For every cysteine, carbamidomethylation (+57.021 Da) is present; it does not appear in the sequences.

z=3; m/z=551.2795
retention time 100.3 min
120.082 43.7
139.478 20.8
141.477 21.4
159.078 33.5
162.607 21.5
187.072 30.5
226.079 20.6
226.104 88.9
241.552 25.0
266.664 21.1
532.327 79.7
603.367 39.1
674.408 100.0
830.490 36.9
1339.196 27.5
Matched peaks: 120.08 = Imm-F | 159.08 = a2 | 187.07 = b2 | 266.66 = y4²⁺ | 532.33 = y4 | 603.37 = y5 | 674.41 = y6 | 830.49 = y8
Candidates, best first:
- DADMEIFGVAAPFLR (probable, 90%)
Modified residues: none
Precursor error: +5.5 ppm
Backbone bonds with an ion: 5 of 14
Protein: Myosin-3 (LOC110075072, A0ABM5FM89)
Measured neutral mass: 1650.817 Da

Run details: The study's record names Anolis carolinensis and Pogona vitticeps. The study tests whether genes linked to claws (hair keratin homologs and epidermal differentiation complex genes EDYM1 and EDCCs) are expressed as proteins in lizard claws. Claws or claw-bearing toes and skin of the green anole and bearded dragon were compared by shotgun proteomics. Sample details: material: back skin. Cleavage enzyme: trypsin. The spectra come from Orbitrap Exploris 480, and fragmentation was by HCD.